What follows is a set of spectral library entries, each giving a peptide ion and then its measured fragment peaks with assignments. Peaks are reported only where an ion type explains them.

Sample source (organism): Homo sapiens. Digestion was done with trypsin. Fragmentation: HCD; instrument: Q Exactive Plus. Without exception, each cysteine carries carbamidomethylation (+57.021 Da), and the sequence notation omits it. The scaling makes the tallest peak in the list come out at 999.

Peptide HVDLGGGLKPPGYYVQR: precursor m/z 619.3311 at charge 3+
110.07 247 imm H
136.08 389 imm Y
175.12 195 y1+
209.14 423 a2+
228.13 295 VQ internal
237.14 341 b2+
334.15 158 b3-H2O+
352.16 167 b3+
441.73 224 y7++
490.25 999 y8++
636.31 350 b7+
749.39 388 b8+
785.39 271 y6+
860.47 158 b9-NH3+
877.49 192 b9+
882.45 860 y7+
979.50 939 y8+
Est. probability: 99%